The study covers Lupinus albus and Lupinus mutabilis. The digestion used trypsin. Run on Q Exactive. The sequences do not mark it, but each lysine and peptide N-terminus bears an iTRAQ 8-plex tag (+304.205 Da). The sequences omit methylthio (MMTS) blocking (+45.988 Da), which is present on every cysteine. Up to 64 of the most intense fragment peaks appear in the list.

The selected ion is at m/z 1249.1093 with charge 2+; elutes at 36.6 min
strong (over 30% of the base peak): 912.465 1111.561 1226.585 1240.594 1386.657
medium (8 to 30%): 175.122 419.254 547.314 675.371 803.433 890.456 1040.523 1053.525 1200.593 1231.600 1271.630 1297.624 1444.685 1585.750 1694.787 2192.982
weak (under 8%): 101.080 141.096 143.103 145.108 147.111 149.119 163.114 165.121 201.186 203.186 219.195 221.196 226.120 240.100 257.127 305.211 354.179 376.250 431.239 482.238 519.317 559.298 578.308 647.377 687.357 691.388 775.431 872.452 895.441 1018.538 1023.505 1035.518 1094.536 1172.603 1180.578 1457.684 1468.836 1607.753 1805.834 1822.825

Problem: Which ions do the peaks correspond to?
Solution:
y1 +R 175.122
y3 +QQ 431.239
y4 +Q 559.298
y5 +Q 687.357
y7 +PQ 912.465
y8 +Q 1040.523
y9 +A 1111.561
y10 +N[+0.9840] 1226.585
y11 +A 1297.624
y12 +F 1444.685
y13 +Y 1607.753
y14 +S 1694.787
y15 +Q 1822.825
b1 +N 419.254
b2 +Q 547.314
b3 +Q 675.371
b4 +Q 803.433
b5 +S 890.456
b6 +Y 1053.525
b7 +F 1200.593
b8 +A 1271.630
b9 +N[+0.9840] 1386.657
b10 +A 1457.684
b11 +Q 1585.750
y7-NH3 895.441
y8-NH3 1023.505
y9-NH3 1094.536
y15-NH3 1805.834
b5-H2O 872.452
b6-H2O 1035.518
a2 519.317
a3 647.377
a4 775.431
a7 1172.603
prec-NH3²⁺ 1240.594
QP internal 226.120
QPQ internal 354.179
QPQQ internal 482.238
intact tag 305.211

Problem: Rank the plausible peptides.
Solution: NQQQSYFAN[+0.9840]AQPQQQQQR [99%]

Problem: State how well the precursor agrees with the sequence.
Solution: m/z (calc) = 1249.1097; error = -0.3 ppm.

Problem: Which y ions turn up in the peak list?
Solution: y1, y3, y4, y5, y7, y8, y9, y10, y11, y12, y13, y14 and y15.

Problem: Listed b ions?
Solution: b1, b2, b3, b4, b5, b6, b7, b8, b9, b10 and b11.